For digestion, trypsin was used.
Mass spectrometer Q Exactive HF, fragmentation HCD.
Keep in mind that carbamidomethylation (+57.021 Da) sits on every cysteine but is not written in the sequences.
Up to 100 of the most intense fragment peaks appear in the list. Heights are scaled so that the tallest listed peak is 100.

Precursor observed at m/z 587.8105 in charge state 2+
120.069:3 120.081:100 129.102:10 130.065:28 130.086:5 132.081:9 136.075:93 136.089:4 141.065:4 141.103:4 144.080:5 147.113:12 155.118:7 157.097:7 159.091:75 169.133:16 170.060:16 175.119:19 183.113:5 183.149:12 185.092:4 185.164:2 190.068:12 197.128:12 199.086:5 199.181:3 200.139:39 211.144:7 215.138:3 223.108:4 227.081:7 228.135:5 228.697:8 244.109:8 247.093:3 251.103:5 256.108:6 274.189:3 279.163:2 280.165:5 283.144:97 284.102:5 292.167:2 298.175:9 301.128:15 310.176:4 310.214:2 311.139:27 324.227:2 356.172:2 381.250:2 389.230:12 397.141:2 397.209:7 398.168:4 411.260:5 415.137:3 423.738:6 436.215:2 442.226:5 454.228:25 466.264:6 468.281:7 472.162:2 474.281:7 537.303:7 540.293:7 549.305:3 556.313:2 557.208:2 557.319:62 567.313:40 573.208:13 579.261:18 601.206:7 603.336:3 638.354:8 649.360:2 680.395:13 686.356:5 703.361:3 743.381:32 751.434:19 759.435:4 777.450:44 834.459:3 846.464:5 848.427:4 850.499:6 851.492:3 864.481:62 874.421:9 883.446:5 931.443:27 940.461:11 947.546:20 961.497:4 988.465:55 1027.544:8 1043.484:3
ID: FYSPILGSYK
Probability correct: 99%
Monoisotopic mass: 1173.6070 Da
Intensity explained: 48%
Bonds covered: 9 of 9
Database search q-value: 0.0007
Observed mass: 1173.606 Da
Stretches of unproven order: none
Peak labels: {"120.081": "F immonium", "129.102": "y1-H2O", "130.086": "y1-NH3", "136.075": "Y immonium", "147.113": "y1", "157.097": "internal-SP-CO", "183.149": "internal-PI-CO", "185.092": "internal-SP", "211.144": "internal-PI", "223.108": "internal-YS-CO", "251.103": "internal-YS", "280.165": "internal-SPI-H2O", "283.144": "a2", "292.167": "y2-H2O", "298.175": "internal-SPI", "310.176": "y2", "311.139": "b2", "324.227": "internal-PIL", "381.250": "internal-PILG", "389.230": "y7 2+", "397.209": "y3", "398.168": "b3", "411.260": "internal-SPIL", "423.738": "y8-H2O 2+", "436.215": "y4-H2O", "454.228": "y4", "468.281": "internal-PILGS", "549.305": "y5-H2O", "567.313": "y5", "680.395": "y6", "759.435": "y7-H2O", "777.450": "y7", "846.464": "y8-H2O", "864.481": "y8", "1027.544": "y9"}